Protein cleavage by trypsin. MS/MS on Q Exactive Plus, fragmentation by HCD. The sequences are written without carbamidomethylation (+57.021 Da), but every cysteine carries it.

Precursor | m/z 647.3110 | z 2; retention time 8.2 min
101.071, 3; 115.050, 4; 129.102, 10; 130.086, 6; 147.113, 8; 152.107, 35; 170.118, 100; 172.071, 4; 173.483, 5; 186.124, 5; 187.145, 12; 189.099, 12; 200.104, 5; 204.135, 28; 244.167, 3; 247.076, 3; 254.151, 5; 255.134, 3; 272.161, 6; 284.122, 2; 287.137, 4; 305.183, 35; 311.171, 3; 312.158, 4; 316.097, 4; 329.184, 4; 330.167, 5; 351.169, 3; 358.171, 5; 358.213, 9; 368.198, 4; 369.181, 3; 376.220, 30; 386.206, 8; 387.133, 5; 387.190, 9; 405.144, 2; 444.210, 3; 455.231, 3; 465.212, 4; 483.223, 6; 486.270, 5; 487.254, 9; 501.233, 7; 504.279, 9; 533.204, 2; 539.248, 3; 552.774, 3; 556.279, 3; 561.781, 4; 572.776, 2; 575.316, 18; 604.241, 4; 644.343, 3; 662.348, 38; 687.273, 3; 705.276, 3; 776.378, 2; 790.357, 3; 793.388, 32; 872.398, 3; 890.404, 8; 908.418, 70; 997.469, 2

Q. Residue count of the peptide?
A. 13 residues.

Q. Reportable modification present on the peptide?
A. Yes, record hydroxyisobutyrylation on K4.

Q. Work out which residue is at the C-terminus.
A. Lysine, written K.

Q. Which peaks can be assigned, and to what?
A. 101.071 -> Imm-Q, 115.050 -> b2, 129.102 -> y1-H2O, 130.086 -> y1-NH3, 147.113 -> y1, 172.071 -> b3, 186.124 -> y2-H2O, 200.104 -> internal AQ, 204.135 -> y2, 244.167 -> internal GK[+86.0368]-CO, 247.076 -> internal DM, 272.161 -> internal GK[+86.0368], 287.137 -> internal SAQ, 305.183 -> y3, 329.184 -> internal GGK[+86.0368], 330.167 -> internal K[+86.0368]D, 358.171 -> internal SAQA, 358.213 -> y4-H2O, 368.198 -> b4-H2O, 369.181 -> b4-NH3, 376.220 -> y4, 386.206 -> b4, 387.190 -> internal GK[+86.0368]D, 405.144 -> internal DMSA, 444.210 -> internal GGK[+86.0368]D, 483.223 -> b5-H2O, 486.270 -> y5-H2O, 487.254 -> y5-NH3, 501.233 -> b5, 504.279 -> y5, 552.774 -> y10-H2O++, 561.781 -> y10++, 575.316 -> y6, 644.343 -> y7-H2O, 662.348 -> y7, 793.388 -> y8, 890.404 -> y9-H2O, 908.418 -> y9

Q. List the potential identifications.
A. GGGK[+86.0368]DMSAQATGK (confidence 0.90)

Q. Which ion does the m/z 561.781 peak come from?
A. The annotation at m/z 561.781 is y10++, which stands for the last 10 residues (KDMSAQATGK), charge 2+.

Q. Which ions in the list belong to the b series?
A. b2, b3, b4 and b5.